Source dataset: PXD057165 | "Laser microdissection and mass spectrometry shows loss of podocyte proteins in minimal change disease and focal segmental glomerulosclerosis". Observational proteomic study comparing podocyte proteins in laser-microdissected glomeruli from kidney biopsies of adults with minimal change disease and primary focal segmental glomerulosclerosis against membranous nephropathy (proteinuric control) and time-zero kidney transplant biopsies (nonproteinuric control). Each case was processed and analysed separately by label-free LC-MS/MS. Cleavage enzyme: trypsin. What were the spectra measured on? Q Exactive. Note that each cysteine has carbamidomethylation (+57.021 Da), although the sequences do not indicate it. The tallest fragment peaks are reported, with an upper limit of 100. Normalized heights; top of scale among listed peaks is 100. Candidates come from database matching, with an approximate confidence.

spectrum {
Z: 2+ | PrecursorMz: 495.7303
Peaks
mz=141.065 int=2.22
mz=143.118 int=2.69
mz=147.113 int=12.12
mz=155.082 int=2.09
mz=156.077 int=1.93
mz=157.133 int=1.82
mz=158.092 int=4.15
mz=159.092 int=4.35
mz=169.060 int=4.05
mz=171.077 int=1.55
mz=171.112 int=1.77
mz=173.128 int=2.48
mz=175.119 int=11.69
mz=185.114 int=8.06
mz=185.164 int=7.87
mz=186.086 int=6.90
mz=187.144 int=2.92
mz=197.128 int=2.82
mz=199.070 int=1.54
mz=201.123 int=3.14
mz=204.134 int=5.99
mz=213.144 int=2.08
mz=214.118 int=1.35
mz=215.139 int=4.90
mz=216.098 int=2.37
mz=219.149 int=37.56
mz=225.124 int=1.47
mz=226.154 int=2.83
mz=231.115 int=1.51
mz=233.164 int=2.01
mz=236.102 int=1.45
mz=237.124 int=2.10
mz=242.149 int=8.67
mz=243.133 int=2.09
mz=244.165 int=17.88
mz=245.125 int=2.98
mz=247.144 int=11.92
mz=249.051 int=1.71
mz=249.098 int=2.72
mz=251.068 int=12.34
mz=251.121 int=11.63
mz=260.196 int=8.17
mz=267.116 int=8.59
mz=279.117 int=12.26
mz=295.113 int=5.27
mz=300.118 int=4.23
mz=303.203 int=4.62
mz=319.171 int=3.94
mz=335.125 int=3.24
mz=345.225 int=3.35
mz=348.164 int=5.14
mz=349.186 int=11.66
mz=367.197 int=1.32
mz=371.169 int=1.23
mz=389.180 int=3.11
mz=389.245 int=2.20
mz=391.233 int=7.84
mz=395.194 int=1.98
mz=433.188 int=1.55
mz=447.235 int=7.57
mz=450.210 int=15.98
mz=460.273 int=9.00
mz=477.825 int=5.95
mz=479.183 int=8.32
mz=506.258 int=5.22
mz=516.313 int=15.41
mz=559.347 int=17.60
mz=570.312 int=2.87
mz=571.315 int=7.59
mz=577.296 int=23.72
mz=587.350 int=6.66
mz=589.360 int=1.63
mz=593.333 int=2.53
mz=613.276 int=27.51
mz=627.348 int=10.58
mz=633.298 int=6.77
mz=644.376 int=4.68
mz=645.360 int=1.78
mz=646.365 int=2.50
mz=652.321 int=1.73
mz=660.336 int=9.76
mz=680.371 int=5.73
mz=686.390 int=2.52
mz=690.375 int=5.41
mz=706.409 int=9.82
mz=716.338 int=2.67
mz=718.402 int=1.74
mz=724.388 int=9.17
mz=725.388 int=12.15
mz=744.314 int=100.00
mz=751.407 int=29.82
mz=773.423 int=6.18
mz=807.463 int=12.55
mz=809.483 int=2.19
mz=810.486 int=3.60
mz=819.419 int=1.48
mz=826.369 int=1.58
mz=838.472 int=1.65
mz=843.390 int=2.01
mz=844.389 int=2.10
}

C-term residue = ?
R = arginine.

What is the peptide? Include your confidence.
FVMYMGSR (confidence 99%)

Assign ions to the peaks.
- y1-NH3, 158.092
- y1, 175.119
- a2, 219.149
- y2-NH3, 245.125
- b2, 247.144
- y3, 319.171
- y4-NH3, 433.188
- y4, 450.210
- y5, 613.276
- y6, 744.314
- y7-NH3, 826.369
- y7, 843.390
- y7 iso1, 844.389

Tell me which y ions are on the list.
y1, y3, y4, y5, y6 and y7.

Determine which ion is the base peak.
At m/z 744.314 the ion is y6, which denotes the last 6 residues (MYMGSR), charge 1+.

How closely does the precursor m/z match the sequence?
With a calculated m/z of 495.7304, the error comes to -0.2 ppm.